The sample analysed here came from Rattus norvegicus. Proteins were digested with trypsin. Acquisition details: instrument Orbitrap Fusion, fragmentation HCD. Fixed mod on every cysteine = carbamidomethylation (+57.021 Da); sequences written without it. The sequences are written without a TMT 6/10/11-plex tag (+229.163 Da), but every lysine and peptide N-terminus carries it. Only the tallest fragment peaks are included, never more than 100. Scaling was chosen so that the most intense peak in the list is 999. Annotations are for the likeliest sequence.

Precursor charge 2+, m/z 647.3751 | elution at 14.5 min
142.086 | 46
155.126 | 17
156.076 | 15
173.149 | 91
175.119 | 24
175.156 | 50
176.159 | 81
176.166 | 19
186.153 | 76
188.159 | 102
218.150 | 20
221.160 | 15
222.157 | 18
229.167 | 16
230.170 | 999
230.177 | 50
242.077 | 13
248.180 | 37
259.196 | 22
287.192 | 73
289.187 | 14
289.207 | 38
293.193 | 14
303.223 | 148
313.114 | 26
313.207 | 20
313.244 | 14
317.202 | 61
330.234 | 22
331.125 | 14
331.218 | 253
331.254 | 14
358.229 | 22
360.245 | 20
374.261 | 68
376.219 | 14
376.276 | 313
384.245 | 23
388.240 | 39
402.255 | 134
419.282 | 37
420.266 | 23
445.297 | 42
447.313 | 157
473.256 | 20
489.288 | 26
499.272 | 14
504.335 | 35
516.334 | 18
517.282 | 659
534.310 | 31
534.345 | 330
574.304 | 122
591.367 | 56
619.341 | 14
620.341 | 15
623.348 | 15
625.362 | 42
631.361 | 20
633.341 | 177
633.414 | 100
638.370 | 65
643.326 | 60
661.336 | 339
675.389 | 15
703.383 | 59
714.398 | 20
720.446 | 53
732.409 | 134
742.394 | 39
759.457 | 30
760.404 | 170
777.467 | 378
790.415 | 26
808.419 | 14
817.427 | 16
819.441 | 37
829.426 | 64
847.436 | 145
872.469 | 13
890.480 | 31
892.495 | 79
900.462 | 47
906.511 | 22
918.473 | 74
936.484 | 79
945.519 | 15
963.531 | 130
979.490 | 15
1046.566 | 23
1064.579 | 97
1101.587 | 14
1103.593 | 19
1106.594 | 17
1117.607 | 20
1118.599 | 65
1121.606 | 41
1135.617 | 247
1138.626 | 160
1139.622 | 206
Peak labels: 376.28 -> y1 +K | 447.31 -> y2 +A | 534.35 -> y3 +S | 633.41 -> y4 +V | 720.45 -> y5 +S | 777.47 -> y6 +G | 892.50 -> y7 +D | 963.53 -> y8 +A | 331.22 -> b1 +T | 402.26 -> b2 +A | 517.28 -> b3 +D | 574.30 -> b4 +G | 661.34 -> b5 +S | 760.40 -> b6 +V | 847.44 -> b7 +S | 918.47 -> b8 +A | 516.33 -> y3-H2O | 759.46 -> y6-H2O | 945.52 -> y8-H2O | 384.25 -> b2-H2O | 499.27 -> b3-H2O | 643.33 -> b5-H2O | 742.39 -> b6-H2O | 829.43 -> b7-H2O | 900.46 -> b8-H2O | 303.22 -> a1 | 374.26 -> a2 | 489.29 -> a3 | 633.34 -> a5 | 732.41 -> a6 | 819.44 -> a7 | 890.48 -> a8 | 638.37 -> precursor-H2O(2+) | 331.13 -> internal ADGS | 230.17 -> tag ion
Proposed sequence: TADGSVSAK 99%
Modified residues: only the fixed ones; Molecular formula: C49[13C]8H98N12[15N]2O19; Cleavages seen: 8 of 8; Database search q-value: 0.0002; Protein: Noelin-2 (Olfm2, Q568Y7); Neutral mass: 1292.736 Da